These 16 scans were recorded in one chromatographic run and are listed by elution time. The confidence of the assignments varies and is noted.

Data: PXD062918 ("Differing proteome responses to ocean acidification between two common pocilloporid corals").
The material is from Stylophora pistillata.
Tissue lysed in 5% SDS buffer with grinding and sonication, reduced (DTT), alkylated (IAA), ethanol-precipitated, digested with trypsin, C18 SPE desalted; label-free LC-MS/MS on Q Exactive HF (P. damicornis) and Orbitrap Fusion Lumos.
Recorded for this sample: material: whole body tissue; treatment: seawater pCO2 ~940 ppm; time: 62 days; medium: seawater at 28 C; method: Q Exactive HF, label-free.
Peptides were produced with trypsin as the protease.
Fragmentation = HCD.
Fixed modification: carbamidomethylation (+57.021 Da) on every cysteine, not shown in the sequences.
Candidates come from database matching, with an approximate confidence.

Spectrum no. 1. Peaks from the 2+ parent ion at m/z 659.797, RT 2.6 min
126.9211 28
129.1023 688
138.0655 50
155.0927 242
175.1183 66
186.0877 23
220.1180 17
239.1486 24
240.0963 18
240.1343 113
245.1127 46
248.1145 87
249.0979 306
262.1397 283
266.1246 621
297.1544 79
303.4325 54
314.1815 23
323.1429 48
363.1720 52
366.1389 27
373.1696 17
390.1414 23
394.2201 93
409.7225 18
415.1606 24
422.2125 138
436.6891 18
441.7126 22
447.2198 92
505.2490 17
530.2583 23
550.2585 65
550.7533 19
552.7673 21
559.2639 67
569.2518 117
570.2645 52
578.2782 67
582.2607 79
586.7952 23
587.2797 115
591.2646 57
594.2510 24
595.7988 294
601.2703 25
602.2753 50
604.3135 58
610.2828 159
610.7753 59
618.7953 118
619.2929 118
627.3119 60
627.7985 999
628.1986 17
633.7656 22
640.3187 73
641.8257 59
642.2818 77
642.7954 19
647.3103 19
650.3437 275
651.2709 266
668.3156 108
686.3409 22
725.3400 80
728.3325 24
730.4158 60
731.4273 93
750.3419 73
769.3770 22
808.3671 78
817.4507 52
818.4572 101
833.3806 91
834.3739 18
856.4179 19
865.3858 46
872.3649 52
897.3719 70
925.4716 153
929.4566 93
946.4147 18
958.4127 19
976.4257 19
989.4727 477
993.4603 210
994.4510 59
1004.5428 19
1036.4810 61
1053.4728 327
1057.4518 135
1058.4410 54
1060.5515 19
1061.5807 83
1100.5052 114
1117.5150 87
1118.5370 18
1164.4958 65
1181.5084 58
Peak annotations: no assignments
ID: unassigned

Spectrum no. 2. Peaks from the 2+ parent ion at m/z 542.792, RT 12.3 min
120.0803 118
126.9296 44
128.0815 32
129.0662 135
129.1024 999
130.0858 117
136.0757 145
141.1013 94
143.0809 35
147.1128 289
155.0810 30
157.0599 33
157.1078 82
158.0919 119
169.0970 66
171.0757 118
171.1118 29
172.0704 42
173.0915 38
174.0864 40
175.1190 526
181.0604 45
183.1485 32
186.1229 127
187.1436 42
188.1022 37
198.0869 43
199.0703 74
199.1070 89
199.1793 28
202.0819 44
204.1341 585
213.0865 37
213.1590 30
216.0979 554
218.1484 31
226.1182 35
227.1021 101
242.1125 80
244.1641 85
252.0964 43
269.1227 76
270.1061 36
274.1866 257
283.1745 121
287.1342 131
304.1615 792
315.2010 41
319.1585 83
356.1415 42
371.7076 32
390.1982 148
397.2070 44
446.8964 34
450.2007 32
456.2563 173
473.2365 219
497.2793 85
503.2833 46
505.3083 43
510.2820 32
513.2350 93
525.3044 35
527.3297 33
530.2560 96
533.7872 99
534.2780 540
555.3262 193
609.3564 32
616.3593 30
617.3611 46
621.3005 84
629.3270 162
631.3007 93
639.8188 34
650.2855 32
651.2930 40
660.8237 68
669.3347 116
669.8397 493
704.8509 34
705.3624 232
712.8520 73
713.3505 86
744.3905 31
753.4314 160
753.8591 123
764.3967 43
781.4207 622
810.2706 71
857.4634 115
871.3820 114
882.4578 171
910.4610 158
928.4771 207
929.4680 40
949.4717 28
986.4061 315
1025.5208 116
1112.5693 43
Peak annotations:
157.1078 y1-H2O
158.0919 y1-NH3
175.1190 y1
287.1342 y2-NH3
304.1615 y2
456.2563 b4
513.2350 y4-NH3
527.3297 a5
530.2560 y4
533.7872 prec-H2O++
534.2780 prec-NH3++
555.3262 b5
629.3270 y5
764.3967 b7-NH3
781.4207 b7
910.4610 b8
928.4771 y8
ID: RGLEVPEER
Certainty: 70%

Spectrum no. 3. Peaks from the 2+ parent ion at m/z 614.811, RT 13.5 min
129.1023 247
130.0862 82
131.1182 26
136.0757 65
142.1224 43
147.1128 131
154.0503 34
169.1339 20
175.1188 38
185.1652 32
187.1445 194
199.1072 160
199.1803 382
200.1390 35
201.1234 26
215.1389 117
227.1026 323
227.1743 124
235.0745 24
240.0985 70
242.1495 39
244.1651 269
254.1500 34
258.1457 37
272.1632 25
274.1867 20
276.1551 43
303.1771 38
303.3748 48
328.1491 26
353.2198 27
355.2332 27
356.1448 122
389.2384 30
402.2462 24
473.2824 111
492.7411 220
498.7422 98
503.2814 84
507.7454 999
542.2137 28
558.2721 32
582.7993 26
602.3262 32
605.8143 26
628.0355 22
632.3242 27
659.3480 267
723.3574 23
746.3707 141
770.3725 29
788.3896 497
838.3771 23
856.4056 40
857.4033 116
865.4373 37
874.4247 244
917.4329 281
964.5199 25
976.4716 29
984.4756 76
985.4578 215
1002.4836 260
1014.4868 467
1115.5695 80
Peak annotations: no assignments
ID: unknown

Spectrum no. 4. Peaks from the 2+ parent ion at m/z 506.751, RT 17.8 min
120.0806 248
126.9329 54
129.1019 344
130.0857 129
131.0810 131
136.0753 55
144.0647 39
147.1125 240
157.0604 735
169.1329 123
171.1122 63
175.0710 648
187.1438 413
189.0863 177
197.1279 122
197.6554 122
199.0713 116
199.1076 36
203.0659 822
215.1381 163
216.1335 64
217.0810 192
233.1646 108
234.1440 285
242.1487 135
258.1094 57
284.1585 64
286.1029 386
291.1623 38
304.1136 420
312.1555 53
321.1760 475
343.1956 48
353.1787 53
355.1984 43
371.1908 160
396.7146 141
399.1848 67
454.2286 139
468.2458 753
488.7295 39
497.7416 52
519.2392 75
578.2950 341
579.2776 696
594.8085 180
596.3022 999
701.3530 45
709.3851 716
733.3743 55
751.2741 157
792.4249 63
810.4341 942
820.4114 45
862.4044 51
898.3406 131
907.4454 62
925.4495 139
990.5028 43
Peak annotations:
129.1019 y1-H2O
130.0857 y1-NH3
136.0753 Imm-Y
147.1125 y1
157.0604 b2-H2O
175.0710 b2
189.0863 internal SE-CO
199.0713 internal SE-H2O
217.0810 internal SE
242.1487 internal LQ
286.1029 b3-H2O
304.1136 b3
353.1787 internal ELQ-H2O
355.1984 y6++
371.1908 internal ELQ
399.1848 b4-H2O
454.2286 y8-H2O++
468.2458 y4
497.7416 prec-H2O++
578.2950 y5-H2O
579.2776 y5-NH3
596.3022 y5
709.3851 y6
820.4114 y7-H2O
907.4454 y8-H2O
ID: SSELQASYK
Certainty: 95%
Elemental formula: C43H69N11O17; Protein: Golgin subfamily A member 3 (GOLGA3, A0A2B4SYU8); Location: 648-656; Taxon: Stylophora pistillata; Residues whose order the peaks leave open: A6-Y8

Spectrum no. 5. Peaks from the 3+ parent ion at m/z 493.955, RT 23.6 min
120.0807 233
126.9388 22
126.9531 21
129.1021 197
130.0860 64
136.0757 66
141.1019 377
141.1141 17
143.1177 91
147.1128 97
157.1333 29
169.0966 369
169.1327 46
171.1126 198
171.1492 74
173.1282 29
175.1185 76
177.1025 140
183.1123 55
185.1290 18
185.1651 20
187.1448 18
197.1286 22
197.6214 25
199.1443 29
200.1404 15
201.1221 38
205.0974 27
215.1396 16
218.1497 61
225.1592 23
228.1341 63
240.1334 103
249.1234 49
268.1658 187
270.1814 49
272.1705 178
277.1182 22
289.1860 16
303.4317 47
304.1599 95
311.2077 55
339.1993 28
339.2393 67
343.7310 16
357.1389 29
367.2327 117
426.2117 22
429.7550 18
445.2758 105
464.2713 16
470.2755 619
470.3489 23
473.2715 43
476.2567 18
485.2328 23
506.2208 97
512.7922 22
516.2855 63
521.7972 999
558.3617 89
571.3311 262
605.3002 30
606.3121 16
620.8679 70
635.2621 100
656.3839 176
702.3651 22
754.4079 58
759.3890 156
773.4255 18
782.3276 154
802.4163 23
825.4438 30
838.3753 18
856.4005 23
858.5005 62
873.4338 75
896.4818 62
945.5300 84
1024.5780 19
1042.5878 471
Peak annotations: no assignments
ID: unidentified

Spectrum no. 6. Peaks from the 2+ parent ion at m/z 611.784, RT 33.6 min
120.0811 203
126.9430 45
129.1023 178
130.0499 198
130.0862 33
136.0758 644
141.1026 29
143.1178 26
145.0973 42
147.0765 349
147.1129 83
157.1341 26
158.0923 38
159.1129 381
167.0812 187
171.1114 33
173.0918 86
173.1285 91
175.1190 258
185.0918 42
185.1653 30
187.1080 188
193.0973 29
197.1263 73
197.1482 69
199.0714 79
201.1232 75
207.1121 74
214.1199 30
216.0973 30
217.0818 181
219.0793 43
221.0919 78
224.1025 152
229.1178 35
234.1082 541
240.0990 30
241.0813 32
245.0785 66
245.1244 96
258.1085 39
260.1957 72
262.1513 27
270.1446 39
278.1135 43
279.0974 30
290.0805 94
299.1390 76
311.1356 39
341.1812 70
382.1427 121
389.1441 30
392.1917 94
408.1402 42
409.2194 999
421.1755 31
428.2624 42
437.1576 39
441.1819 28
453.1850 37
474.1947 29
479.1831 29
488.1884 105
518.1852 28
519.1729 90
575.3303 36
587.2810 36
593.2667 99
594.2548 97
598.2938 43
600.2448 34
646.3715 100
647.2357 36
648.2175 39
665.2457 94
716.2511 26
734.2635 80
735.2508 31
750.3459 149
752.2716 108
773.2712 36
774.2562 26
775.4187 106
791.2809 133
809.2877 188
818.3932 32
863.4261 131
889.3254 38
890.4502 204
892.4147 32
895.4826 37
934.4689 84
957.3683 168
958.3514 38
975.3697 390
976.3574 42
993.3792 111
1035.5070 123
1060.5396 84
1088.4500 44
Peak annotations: no assignments
ID: no reliable match

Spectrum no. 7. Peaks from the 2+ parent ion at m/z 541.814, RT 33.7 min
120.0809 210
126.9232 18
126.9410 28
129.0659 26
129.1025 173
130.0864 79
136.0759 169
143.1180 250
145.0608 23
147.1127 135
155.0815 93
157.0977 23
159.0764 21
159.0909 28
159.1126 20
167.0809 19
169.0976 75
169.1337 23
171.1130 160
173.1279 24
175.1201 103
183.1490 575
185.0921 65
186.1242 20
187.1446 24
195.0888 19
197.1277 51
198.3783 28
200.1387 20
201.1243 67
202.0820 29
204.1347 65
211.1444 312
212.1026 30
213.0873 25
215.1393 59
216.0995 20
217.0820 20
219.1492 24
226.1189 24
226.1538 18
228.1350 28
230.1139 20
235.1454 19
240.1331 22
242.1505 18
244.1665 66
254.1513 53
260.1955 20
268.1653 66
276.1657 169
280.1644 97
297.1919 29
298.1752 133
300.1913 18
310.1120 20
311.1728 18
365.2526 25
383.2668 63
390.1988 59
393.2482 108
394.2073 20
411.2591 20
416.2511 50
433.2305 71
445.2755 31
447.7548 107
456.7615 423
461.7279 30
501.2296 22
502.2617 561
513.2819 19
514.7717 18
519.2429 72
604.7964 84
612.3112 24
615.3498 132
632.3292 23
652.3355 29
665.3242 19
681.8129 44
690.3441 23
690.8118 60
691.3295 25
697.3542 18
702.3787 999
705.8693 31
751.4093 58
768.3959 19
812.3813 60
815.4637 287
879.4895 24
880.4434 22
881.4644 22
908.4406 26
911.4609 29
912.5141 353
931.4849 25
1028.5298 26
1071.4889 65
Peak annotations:
143.1180 a2
169.1337 internal VP-CO
171.1130 b2
173.1279 internal LS-CO
175.1201 y1
183.1490 internal PL-CO
197.1277 internal VP
201.1243 internal LS
211.1444 internal PL
268.1653 b3
276.1657 y2
280.1644 internal PLS-H2O
298.1752 internal PLS
411.2591 internal PLSI
447.7548 y8-H2O++
456.7615 y8++
502.2617 y4
615.3498 y5
702.3787 y6
815.4637 y7
912.5141 y8
ID: AVPLSIPETR
Certainty: 95%
Elemental formula: C48H83N13O15; Protein: Sorting nexin-27 (Snx27, A0A2B4SX71); Location: 137-146; Taxon: Stylophora pistillata; Residues whose order the peaks leave open: A1-V2, P7-E8

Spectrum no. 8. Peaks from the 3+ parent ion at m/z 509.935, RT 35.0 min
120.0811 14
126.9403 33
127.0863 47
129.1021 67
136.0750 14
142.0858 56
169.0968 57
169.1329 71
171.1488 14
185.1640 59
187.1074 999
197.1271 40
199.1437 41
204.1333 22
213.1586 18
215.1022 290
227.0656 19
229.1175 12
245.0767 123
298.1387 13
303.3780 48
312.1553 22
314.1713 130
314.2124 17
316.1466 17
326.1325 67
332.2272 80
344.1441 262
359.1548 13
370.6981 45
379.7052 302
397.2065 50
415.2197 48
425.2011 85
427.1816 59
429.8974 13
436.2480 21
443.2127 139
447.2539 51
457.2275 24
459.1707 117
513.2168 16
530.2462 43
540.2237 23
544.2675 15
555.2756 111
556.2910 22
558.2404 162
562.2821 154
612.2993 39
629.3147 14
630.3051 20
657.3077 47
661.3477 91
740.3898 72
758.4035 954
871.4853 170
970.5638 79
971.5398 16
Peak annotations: no assignments
ID: no confident match

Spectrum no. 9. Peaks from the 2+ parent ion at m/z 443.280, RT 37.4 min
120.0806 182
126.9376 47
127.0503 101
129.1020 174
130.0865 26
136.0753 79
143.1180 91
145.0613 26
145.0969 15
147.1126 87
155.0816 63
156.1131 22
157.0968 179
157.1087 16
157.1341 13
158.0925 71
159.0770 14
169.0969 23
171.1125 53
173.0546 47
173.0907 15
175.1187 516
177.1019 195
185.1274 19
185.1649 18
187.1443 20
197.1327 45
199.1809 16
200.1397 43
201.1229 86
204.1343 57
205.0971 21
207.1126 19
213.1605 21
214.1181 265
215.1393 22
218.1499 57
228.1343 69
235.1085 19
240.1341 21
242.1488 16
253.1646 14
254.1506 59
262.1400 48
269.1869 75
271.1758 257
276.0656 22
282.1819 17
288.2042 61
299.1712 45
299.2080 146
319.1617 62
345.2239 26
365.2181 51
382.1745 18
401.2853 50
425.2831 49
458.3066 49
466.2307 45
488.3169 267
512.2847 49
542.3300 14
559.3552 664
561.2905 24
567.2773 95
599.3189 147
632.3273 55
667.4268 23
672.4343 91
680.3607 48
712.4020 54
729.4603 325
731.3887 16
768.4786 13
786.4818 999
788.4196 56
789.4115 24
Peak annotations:
129.1020 a2
143.1180 internal GL-CO
157.0968 b2
157.1087 y1-H2O
157.1341 internal LA-CO
158.0925 y1-NH3
159.0770 internal AS
171.1125 internal GL
175.1187 y1
185.1274 internal LA
201.1229 internal SL
214.1181 b3
228.1343 internal GGL
242.1488 internal GLA
271.1758 y2-NH3
288.2042 y2
299.1712 internal GGLA
401.2853 y3
488.3169 y4
542.3300 y5-NH3
559.3552 y5
672.4343 y6
729.4603 y7
768.4786 y8-H2O
786.4818 y8
ID: VGGLASLIR
Certainty: 99%
Elemental formula: C39H72N12O11; Protein: Carboxypeptidase Q (cpq, A0A2B4SBK4); Location: 194-202; Taxon: Stylophora pistillata; Residues whose order the peaks leave open: none

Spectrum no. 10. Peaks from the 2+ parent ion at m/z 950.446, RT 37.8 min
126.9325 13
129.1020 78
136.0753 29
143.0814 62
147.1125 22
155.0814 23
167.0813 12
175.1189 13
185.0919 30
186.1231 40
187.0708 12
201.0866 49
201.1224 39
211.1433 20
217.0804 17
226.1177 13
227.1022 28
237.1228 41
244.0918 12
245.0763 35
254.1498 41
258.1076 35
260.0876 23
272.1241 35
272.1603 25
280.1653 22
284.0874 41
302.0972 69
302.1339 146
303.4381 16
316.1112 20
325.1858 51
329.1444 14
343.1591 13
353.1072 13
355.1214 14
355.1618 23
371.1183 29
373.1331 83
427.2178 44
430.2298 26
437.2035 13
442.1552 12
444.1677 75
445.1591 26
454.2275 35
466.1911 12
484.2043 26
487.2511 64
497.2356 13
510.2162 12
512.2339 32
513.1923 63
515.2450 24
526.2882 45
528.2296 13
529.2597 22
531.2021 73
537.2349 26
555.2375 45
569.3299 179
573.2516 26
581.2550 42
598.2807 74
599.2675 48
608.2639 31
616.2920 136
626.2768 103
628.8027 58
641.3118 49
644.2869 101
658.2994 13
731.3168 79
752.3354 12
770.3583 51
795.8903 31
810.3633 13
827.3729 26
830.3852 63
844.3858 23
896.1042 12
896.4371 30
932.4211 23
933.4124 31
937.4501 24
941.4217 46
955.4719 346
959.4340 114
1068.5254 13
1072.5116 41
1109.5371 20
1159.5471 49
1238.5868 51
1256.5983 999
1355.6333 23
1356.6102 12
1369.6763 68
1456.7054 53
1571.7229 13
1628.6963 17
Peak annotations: no assignments
ID: unassigned

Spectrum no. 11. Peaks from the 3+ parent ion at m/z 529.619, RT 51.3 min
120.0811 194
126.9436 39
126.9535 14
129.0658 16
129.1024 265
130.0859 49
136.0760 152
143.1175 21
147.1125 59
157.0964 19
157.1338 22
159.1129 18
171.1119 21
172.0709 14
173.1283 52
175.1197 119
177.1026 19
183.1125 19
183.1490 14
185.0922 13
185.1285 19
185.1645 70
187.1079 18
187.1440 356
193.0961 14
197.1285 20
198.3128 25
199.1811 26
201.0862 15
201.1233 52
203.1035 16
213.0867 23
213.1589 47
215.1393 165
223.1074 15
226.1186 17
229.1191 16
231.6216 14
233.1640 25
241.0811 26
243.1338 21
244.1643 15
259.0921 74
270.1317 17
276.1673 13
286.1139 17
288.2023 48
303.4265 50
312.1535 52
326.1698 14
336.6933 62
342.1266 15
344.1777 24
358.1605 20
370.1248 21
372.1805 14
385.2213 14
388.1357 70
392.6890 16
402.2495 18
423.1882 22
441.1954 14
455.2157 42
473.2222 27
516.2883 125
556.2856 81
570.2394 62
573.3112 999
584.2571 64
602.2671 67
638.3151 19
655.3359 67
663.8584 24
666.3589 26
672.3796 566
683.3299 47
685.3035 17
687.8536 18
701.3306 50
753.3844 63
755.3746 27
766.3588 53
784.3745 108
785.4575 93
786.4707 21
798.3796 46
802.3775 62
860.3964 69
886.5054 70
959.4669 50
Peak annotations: no assignments
ID: no reliable match

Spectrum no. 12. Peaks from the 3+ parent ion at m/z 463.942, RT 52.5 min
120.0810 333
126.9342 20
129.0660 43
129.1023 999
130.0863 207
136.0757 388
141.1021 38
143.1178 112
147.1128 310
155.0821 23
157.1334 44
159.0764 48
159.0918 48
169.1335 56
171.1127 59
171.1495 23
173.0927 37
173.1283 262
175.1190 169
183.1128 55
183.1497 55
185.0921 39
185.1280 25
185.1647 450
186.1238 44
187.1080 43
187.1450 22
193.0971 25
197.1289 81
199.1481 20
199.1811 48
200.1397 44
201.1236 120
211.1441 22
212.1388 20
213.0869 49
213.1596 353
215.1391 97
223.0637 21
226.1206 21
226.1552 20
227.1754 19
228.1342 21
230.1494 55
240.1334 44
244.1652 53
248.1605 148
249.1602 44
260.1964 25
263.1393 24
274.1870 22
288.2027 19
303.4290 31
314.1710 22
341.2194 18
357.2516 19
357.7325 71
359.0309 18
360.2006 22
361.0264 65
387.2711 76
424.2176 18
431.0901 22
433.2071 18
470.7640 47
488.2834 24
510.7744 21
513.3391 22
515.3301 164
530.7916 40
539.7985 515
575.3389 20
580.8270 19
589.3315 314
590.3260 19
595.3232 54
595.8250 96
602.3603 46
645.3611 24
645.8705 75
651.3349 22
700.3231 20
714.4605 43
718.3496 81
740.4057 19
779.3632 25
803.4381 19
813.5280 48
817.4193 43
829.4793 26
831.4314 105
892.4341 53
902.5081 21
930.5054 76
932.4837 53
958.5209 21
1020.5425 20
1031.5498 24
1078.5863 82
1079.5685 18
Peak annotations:
129.1023 y1-H2O
130.0863 y1-NH3
136.0757 Imm-Y
147.1128 y1
185.1647 a2
213.1596 b2
230.1494 y2-H2O
248.1605 y2
360.2006 y9+++
530.7916 y9-H2O++
539.7985 y9++
589.3315 y10++
645.8705 y11++
718.3496 internal PYRDSV
902.5081 a8
930.5054 b8
1078.5863 y9
ID: VLVPYRDSVLTK
Certainty: 90%
Elemental formula: C64H108N16O18; Protein: Kinesin-like protein 6 (Kif28p, A0A2B4RKA6); Location: 289-300; Taxon: Stylophora pistillata; Residues whose order the peaks leave open: P4-S8, V9-L10

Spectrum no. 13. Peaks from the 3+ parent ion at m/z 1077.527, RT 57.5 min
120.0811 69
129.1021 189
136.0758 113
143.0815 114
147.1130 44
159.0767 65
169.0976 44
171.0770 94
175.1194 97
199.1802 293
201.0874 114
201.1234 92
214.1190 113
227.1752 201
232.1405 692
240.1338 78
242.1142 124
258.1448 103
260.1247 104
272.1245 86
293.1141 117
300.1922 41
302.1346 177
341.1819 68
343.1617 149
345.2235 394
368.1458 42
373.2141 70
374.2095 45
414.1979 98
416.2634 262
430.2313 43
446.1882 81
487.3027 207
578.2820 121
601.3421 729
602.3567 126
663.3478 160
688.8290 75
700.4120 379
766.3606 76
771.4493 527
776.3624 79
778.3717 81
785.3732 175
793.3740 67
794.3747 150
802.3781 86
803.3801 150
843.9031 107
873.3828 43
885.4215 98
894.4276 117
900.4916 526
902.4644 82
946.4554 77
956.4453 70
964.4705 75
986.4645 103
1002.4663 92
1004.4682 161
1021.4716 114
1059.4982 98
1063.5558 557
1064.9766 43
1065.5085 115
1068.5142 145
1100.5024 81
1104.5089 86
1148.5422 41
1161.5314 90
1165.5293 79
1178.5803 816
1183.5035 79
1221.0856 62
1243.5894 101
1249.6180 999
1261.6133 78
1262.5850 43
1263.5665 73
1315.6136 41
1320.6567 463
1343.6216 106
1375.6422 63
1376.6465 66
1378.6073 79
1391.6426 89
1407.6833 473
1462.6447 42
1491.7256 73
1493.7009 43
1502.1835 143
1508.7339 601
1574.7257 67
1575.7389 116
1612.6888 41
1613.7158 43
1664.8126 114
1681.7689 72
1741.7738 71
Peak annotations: no assignments
ID: no peptide assigned

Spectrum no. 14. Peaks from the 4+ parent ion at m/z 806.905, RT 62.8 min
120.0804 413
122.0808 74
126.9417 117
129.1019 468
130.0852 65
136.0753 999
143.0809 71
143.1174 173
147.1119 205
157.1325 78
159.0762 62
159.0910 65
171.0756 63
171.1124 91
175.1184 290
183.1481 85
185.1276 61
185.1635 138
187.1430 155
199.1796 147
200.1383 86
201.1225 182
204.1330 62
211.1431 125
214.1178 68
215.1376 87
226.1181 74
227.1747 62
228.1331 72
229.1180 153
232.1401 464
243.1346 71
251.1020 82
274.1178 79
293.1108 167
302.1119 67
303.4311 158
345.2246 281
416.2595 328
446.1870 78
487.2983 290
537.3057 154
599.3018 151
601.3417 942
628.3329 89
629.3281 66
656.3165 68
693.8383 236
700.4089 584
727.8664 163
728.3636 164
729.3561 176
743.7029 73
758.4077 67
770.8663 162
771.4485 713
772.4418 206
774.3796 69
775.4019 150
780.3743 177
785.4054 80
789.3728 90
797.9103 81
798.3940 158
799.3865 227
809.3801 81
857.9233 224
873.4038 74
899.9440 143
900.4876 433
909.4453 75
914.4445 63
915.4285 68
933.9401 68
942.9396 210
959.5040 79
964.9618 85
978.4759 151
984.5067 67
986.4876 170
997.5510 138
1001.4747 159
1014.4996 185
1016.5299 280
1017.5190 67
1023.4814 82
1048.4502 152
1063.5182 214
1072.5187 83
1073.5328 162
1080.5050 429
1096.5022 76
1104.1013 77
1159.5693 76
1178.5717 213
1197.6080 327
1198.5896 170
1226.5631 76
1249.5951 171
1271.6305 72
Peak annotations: no assignments
ID: no peptide assigned

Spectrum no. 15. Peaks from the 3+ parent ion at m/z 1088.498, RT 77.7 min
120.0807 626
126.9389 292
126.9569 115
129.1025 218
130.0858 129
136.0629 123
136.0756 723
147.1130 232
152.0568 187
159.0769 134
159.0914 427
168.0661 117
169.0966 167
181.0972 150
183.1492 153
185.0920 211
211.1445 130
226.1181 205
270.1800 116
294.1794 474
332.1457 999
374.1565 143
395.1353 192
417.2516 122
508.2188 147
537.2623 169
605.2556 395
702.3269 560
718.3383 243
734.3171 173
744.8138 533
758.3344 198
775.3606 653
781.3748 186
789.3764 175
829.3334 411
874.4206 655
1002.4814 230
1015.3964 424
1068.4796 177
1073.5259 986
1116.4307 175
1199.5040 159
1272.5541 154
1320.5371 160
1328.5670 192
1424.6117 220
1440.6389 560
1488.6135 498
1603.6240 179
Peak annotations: no assignments
ID: unknown

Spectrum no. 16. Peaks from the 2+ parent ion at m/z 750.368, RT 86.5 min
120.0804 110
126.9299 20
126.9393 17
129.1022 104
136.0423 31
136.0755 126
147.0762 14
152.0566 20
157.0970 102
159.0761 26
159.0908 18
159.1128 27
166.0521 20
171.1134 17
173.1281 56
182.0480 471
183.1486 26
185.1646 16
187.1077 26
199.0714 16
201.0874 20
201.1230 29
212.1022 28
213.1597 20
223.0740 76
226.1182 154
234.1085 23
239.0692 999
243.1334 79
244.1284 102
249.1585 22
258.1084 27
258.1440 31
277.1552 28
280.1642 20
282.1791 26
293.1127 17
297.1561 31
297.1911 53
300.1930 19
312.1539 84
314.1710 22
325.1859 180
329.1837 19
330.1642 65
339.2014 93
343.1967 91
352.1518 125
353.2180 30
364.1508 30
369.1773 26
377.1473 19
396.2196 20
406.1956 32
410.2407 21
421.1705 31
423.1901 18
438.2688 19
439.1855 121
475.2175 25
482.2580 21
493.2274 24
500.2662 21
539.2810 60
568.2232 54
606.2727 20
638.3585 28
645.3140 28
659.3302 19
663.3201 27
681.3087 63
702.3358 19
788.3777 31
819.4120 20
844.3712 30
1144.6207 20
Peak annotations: no assignments
ID: no confident match